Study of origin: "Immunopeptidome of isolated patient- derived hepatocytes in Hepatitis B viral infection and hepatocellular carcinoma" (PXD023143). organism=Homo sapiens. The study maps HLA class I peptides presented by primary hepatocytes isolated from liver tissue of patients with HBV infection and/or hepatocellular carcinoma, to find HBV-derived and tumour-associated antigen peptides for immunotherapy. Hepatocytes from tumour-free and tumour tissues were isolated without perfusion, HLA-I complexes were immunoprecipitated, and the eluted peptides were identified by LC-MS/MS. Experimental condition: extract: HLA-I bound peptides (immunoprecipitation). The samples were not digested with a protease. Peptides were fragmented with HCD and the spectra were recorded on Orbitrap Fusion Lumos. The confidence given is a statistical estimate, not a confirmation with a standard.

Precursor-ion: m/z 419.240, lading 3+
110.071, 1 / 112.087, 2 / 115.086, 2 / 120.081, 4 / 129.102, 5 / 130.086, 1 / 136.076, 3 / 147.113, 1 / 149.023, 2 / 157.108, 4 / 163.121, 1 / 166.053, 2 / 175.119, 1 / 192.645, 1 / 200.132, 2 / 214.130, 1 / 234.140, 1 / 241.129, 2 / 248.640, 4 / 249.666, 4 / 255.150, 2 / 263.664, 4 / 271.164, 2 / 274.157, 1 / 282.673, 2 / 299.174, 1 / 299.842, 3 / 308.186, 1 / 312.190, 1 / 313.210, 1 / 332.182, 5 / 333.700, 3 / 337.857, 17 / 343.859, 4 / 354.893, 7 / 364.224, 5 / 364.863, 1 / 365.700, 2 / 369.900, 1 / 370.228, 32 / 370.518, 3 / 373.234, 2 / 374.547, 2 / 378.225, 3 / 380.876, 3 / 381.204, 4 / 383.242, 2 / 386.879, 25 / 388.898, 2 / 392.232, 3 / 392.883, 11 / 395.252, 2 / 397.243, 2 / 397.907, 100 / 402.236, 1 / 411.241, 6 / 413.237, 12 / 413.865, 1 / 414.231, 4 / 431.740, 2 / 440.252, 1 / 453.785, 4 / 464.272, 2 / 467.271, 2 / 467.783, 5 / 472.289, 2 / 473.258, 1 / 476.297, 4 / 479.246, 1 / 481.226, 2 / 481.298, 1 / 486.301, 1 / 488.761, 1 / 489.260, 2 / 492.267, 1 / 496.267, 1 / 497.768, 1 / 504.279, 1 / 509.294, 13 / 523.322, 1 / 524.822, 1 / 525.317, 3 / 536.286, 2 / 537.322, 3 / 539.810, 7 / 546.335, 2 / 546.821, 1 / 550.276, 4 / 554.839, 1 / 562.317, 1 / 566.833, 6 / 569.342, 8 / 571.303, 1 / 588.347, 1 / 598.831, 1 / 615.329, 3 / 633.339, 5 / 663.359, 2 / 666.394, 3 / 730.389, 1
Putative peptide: RRVNPPTLRM(+15.99) (99%)
Explained intensity: 43%; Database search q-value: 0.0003; Neutral mass: 1254.698 Da; Order not shown by the fragments: V3-N4
Ion assignments:
166.05 y1
536.29 y4
633.34 y5
730.39 y6
365.70 y6^2+
313.21 b2
157.11 b2^2+
263.66 b4^2+
312.19 b5^2+
411.24 b7^2+
467.78 b8^2+
472.29 y4-CH4SO
569.34 y5-CH4SO
615.33 y5-H2O
666.39 y6-CH4SO
333.70 y6-CH4SO^2+
395.25 b3-NH3
509.29 b4-NH3
255.15 b4-NH3^2+
402.24 b7-H2O^2+
537.32 b9-NH3^2+
397.91 p-CH4SO^3+
413.24 p-H2O^3+
112.09 imm. R-NH3